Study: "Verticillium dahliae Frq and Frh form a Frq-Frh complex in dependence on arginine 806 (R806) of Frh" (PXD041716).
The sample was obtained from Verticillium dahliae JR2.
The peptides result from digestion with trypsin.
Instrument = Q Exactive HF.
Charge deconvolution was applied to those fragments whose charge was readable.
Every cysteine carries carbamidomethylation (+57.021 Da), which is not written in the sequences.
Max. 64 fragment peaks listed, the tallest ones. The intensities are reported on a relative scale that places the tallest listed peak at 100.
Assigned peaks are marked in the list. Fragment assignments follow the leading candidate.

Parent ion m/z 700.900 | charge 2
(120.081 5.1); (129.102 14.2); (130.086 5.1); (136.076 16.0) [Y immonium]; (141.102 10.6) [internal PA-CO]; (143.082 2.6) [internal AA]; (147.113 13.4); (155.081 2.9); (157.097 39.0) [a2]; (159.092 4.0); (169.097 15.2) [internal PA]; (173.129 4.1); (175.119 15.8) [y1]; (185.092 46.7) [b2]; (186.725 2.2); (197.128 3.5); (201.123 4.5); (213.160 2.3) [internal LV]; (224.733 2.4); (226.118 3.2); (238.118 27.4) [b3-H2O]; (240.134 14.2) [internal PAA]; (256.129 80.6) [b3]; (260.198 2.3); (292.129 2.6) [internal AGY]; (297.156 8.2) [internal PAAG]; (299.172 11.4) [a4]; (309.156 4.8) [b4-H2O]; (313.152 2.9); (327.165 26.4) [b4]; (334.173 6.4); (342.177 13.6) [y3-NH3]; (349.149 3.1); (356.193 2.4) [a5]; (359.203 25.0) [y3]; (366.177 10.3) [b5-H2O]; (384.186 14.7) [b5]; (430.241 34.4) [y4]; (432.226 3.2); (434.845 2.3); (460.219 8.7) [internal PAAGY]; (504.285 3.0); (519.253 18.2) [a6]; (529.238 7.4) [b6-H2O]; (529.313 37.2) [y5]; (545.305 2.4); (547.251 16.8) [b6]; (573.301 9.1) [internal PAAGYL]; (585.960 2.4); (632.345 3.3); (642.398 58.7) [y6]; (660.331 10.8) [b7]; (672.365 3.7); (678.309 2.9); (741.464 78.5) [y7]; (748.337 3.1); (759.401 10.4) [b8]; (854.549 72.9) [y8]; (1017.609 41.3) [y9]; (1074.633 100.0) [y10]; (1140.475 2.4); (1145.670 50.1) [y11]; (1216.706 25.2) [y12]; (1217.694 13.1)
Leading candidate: SPAAGYLVIVAPSR
Estimated confidence: confident, 99%
PTMs: none
Molecular formula: C64H105N17O18
Theoretical neutral mass: 1399.7823 Da
Intensity explained: 89%
Bond coverage: 11 of 13
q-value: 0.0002
Protein's organism: Verticillium dahliae